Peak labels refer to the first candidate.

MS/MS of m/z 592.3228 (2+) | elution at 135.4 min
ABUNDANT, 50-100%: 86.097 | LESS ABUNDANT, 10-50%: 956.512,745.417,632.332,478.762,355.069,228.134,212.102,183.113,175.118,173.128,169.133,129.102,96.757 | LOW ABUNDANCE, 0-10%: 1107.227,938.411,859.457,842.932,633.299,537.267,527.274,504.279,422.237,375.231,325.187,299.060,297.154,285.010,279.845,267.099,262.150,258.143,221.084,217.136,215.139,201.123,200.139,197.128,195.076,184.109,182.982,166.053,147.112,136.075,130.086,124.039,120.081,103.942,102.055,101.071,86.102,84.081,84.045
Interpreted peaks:
84.05  imm E-H2O
86.10  imm L/I
101.07  imm Q
102.06  imm E
173.13  int(LS-CO)
175.12  y_1
183.11  int(LS-H2O)
184.11  int(NP-CO)
200.14  a_2
201.12  int(LS)
212.10  int(NP)
228.13  b_2
262.15  y_2
325.19  b_3
375.23  y_3
478.76  y_8++
504.28  y_4
527.27  y_9-NH3++
632.33  y_5
745.42  y_6
859.46  y_7
956.51  y_8
Suggested sequence: INPNLQELSR [99%]
Molecular formula: C50H86N16O17 | Calculated monoisotopic mass: 1182.6357 Da | Cleavages seen: 8 of 9 | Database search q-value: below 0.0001 | Observed mass: 1182.631 Da

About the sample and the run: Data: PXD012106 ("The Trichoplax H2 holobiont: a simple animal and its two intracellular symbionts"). The origin of the sample is Trichoplax sp. H2. The sample: material: whole animals. Protein digestion was performed with trypsin. Fragmentation was carried out by HCD, with Q Exactive as the instrument.